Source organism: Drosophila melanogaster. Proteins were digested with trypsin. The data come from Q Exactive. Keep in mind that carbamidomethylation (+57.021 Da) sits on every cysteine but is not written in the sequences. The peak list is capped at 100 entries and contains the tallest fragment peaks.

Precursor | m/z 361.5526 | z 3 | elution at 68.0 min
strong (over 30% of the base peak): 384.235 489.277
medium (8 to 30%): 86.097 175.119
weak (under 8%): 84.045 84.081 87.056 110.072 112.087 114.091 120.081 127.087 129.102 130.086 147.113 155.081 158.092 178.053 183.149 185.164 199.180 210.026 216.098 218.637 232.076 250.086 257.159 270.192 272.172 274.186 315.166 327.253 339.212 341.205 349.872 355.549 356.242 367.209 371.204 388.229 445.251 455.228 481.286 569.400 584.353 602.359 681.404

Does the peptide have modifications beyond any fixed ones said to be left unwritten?
No, nothing to report.

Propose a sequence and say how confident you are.
RLNPLTNVR (99%)

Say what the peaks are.
y1+ +R (175.12), y2+ +V (274.19), y3+ +N (388.23), y4+ +T (489.28), y5+ +L (602.36), b2+ +RL (270.19), b3+ +N (384.24), b4+ +P (481.29), y1-NH3+ (158.09), y2-NH3+ (257.16), y3-NH3+ (371.20), y5-H2O+ (584.35), y6-H2O+ (681.40), y6-H2O++ (341.21), b2-NH3++ (127.09), b3-NH3+ (367.21), a3+ (356.24), prec-H2O+++ (355.55), int. TN (216.10), int. TNV (315.17), immonium L/I (86.10), immonium N (87.06), immonium R-NH3 (112.09)